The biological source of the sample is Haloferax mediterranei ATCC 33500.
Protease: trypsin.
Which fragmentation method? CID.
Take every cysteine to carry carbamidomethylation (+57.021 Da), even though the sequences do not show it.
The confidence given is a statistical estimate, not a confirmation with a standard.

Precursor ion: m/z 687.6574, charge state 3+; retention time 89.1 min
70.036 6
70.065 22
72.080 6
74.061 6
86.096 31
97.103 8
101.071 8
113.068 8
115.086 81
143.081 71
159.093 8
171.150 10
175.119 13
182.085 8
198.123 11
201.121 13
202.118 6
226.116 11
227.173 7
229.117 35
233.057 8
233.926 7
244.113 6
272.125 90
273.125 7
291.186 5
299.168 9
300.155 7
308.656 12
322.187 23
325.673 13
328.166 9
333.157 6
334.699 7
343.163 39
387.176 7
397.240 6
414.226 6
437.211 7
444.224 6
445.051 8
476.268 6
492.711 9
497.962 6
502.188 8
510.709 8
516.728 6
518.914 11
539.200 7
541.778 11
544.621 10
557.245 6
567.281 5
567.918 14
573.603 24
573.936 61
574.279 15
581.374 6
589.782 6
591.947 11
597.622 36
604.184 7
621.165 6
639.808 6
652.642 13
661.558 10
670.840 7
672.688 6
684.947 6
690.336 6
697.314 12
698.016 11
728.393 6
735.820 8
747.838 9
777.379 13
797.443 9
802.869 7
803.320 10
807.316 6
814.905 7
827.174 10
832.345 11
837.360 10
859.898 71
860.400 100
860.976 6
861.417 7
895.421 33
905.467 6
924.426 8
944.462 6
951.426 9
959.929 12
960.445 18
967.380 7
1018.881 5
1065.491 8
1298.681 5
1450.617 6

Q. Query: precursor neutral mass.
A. That works out to 2059.950 Da: (m/z − 1.00728) × 3.

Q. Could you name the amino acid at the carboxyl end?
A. R, arginine.

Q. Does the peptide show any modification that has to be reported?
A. Yes. The peptide carries the following: carbamylation on the N-terminus.

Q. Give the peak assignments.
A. y1 +R at 175.119, y2 +F at 322.187, y3 +D at 437.211, y4 +H at 574.279, y7 +FAL at 905.467, y14^2 at 859.898, y14^3 at 573.603, y15^2 +A at 895.421, y16^2 +E at 959.929, b1 +(carb)-V at 143.081, b2 +E at 272.125, b3 +A at 343.163, y4-NH3 at 557.245, y7-H2O^2 at 444.224, y13-NH3^2 at 802.869, y16-NH3^2 at 951.426, a1 at 115.086, Imm-P at 70.065, Imm-V at 72.080, Imm-T at 74.061, Imm-L/I at 86.096, Imm-Q at 101.071, Imm-W at 159.093, y14^2 13C at 860.400

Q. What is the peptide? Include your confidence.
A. (carb)-VEAPQTDEGWFALHDFR [85%]; something else [15%]